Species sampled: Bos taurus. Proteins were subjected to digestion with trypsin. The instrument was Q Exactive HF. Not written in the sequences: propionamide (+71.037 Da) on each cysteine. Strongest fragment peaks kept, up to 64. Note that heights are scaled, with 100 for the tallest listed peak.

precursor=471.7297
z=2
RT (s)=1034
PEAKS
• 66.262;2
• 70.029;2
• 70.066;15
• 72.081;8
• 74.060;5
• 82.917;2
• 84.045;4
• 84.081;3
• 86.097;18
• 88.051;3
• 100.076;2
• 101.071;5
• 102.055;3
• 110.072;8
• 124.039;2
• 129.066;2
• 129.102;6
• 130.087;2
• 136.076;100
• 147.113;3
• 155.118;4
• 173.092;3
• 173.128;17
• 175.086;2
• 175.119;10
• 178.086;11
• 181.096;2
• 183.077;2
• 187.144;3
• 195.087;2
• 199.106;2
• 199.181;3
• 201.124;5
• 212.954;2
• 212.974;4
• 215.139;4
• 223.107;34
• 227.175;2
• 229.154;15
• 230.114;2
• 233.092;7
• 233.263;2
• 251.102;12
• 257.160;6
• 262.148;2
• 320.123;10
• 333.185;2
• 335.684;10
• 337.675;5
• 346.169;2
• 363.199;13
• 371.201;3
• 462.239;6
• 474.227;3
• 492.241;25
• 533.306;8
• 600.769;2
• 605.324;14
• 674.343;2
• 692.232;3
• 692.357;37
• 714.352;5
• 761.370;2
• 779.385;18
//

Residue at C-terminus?
R, that is, arginine.

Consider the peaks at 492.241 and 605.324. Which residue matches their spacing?
The distance between the peaks is 113.083, which fits the residue mass of leucine or isoleucine (L/I), 113.084.

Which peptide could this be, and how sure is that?
YSSLETSR [0.99]

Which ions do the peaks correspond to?
175.119 (y1) | 262.148 (y2) | 363.199 (y3) | 492.241 (y4) | 605.324 (y5) | 692.357 (y6) | 779.385 (y7) | 251.102 (b2) | 346.169 (y3-NH3) | 474.227 (y4-H2O) | 674.343 (y6-H2O) | 337.675 (y6-H2O++) | 233.092 (b2-H2O) | 320.123 (b3-H2O) | 223.107 (a2) | 173.128 (internal SL-CO) | 201.124 (internal SL) | 74.060 (imm(T)) | 84.045 (imm(E-H2O)) | 86.097 (imm(L/I)) | 102.055 (imm(E)) | 136.076 (imm(Y))

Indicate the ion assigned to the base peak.
The peak at m/z 136.076 comes from imm(Y), that is, the immonium ion of tyrosine.

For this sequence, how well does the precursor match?
Calc. m/z 471.7300, error -0.6 ppm.